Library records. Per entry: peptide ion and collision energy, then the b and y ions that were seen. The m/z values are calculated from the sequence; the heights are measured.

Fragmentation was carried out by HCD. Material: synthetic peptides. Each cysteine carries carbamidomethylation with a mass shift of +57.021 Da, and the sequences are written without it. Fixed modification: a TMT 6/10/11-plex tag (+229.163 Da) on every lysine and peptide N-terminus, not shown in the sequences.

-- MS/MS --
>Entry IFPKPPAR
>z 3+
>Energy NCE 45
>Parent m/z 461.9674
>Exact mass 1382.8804
mz | Relative | Annotation
175.1190 | 100 | y1
220.6344 | 1 | y4++
246.1561 | 4 | y2
343.2088 | 12 | y3
343.2543 | 76 | b1
440.2616 | 71 | y4
447.7898 | 18 | y6++
472.8203 | 47 | b4++
490.3227 | 66 | b2
521.3240 | 11 | y7++
587.3754 | 4 | b3
797.5195 | 4 | y5
894.5723 | 22 | y6
1041.6406 | 8 | y7

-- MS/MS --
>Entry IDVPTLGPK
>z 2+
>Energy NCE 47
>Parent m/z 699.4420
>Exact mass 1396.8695
mz | Relative | Annotation
343.2543 | 14 | b1
376.2757 | 11 | y1
458.2812 | 100 | b2
473.3285 | 20 | y2
530.3500 | 23 | y3
557.3496 | 13 | b3
643.4340 | 6 | y4
654.4024 | 4 | b4
744.4817 | 3 | y5
755.4501 | 4 | b5
841.5345 | 7 | y6
868.5341 | 2 | b6
925.5556 | 1 | b7

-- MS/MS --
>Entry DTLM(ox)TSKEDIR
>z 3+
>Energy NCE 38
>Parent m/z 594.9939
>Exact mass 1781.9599
mz | Relative | Annotation
175.1190 | 13 | y1
288.2030 | 100 | y2
345.1971 | 5 | b1
403.2299 | 2 | y3
446.2448 | 4 | b2
488.7849 | 5 | y6++
539.3087 | 1 | y7++
559.3289 | 6 | b3
748.3893 | 10 | b9++

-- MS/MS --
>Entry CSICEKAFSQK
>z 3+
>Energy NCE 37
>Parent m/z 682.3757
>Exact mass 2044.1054
mz | Relative | Annotation
376.2757 | 100 | y1
390.2009 | 62 | b1
477.2329 | 49 | b2
504.3343 | 42 | y2
583.8685 | 74 | y6++
590.3170 | 44 | b3
591.3663 | 76 | y3
618.8277 | 80 | b6++
648.3898 | 22 | y7++
654.3463 | 73 | b7++
727.8804 | 55 | b8++
728.4052 | 81 | y8++
738.4348 | 82 | y4
750.3476 | 25 | b4
771.3965 | 27 | b9++
784.9471 | 27 | y9++
809.4719 | 75 | y5
828.4632 | 77 | y10++
835.4257 | 24 | b10++
879.3902 | 40 | b5
1295.7723 | 7 | y7
1455.8030 | 12 | y8

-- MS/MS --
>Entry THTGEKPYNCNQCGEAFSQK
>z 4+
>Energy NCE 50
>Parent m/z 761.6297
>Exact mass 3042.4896
mz | Relative | Annotation
234.6420 | 12 | b2++
285.1659 | 5 | b3++
313.6766 | 7 | b4++
331.2179 | 43 | b1
371.5536 | 20 | b6+++
376.2757 | 100 | y1
378.1979 | 12 | b5++
403.9046 | 4 | b7+++
468.2768 | 38 | b2
496.2733 | 3 | b9+++
504.3343 | 33 | y2
556.8268 | 67 | b6++
569.3245 | 12 | b3
591.3663 | 78 | y3
605.3532 | 5 | b7++
626.3459 | 11 | b4
686.8849 | 7 | b8++
738.4348 | 32 | y4
743.9064 | 19 | b9++
755.3885 | 38 | b5
809.4719 | 15 | y5
880.9432 | 6 | b11++
938.5145 | 5 | y6
995.5359 | 4 | y7
1112.6465 | 4 | b6

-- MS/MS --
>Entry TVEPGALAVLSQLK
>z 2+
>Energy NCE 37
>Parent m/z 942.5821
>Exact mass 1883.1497
mz | Relative | Annotation
331.2179 | 56 | b1
376.2757 | 49 | y1
430.2863 | 49 | b2
489.3598 | 27 | y2
559.3289 | 100 | b3
617.4184 | 13 | y3
656.3817 | 4 | b4
663.4213 | 2 | y11++
704.4504 | 28 | y4
713.4031 | 7 | b5
784.4402 | 17 | b6
817.5345 | 21 | y5
897.5243 | 12 | b7
916.6029 | 10 | y6
968.5614 | 16 | b8
987.6400 | 11 | y7
1067.6299 | 12 | b9
1100.7241 | 6 | y8
1171.7612 | 3 | y9
1180.7139 | 6 | b10
1228.7826 | 3 | y10
1267.7460 | 3 | b11
1325.8354 | 30 | y11
1395.8044 | 3 | b12
1454.8781 | 5 | y12
1508.8885 | 2 | b13
1553.9464 | 3 | y13

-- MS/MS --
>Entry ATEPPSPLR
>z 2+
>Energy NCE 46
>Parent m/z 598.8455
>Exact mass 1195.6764
mz | Relative | Annotation
175.1190 | 60 | y1
288.2030 | 2 | y2
301.2073 | 36 | b1
385.2558 | 15 | y3
402.2550 | 34 | b2
472.2878 | 5 | y4
531.2976 | 100 | b3
569.3406 | 9 | y5
628.3503 | 20 | b4
666.3933 | 81 | y6
725.4031 | 1 | b5
795.4359 | 5 | y7
812.4351 | 8 | b6
896.4836 | 3 | y8

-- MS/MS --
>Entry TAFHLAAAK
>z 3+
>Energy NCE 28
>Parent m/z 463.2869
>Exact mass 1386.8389
mz | Relative | Annotation
343.6948 | 100 | b4++
351.7392 | 1 | y5++
376.2757 | 10 | y1
400.2368 | 35 | b5++
402.2550 | 3 | b2
420.2687 | 2 | y6++
435.7554 | 31 | b6++
447.3128 | 21 | y2
471.2740 | 11 | b7++
506.7925 | 2 | b8++
518.3500 | 31 | y3
549.3234 | 29 | b3
589.3871 | 38 | y4
686.3823 | 10 | b4
702.4711 | 7 | y5

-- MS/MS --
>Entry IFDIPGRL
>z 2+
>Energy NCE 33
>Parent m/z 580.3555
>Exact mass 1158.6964
mz | Relative | Annotation
132.1019 | 1 | y1
288.2030 | 1 | y2
343.2543 | 20 | b1
442.2773 | 25 | y4
490.3227 | 4 | b2
514.8082 | 20 | b7++
555.3613 | 87 | y5
605.3496 | 100 | b3
670.3882 | 3 | y6
718.4337 | 19 | b4
817.4567 | 12 | y7
872.5079 | 2 | b6

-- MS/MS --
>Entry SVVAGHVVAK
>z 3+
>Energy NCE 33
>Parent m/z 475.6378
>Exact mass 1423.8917
mz | Relative | Annotation
317.2022 | 2 | b1
376.2757 | 18 | y1
390.7319 | 100 | b6++
416.2707 | 6 | b2
440.2661 | 21 | b7++
447.3128 | 49 | y2
489.8003 | 4 | b8++
515.3391 | 7 | b3
525.3189 | 1 | b9++
546.3813 | 73 | y3
586.3762 | 11 | b4
643.3976 | 64 | b5
645.4497 | 22 | y4
780.4565 | 5 | b6

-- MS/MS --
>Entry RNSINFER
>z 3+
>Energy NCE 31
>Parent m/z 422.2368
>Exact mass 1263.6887
mz | Relative | Annotation
175.1190 | 89 | y1
193.6393 | 15 | b1++
226.1186 | 3 | y3++
250.6608 | 15 | b2++
283.1401 | 1 | y4++
294.1768 | 18 | b3++
304.1616 | 10 | y2
350.7188 | 8 | b4++
386.2713 | 3 | b1
407.7403 | 67 | b5++
451.2299 | 30 | y3
481.2745 | 36 | b6++
545.7958 | 72 | b7++
565.2729 | 100 | y4
587.3463 | 2 | b3
678.3569 | 14 | y5
700.4304 | 3 | b4
765.3890 | 14 | y6
814.4733 | 10 | b5
879.4319 | 10 | y7
961.5417 | 2 | b6

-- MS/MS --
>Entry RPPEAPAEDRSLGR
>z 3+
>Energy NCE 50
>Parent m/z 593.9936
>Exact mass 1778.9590
mz | Relative | Annotation
175.1190 | 100 | y1
193.6393 | 5 | b1++
232.1404 | 22 | y2
242.1657 | 5 | b2++
290.6920 | 4 | b3++
294.6824 | 39 | y5++
345.2245 | 16 | y3
352.1959 | 23 | y6++
355.2133 | 39 | b4++
386.2713 | 53 | b1
390.7319 | 12 | b5++
432.2565 | 88 | y4
439.2583 | 11 | b6++
474.7769 | 14 | b7++
500.7621 | 12 | y9++
536.2807 | 22 | y10++
539.2982 | 8 | b8++
588.3576 | 9 | y5
596.8116 | 22 | b9++
600.8020 | 3 | y11++
649.3284 | 13 | y12++
697.8548 | 5 | y13++
709.4194 | 22 | b4
780.4565 | 8 | b5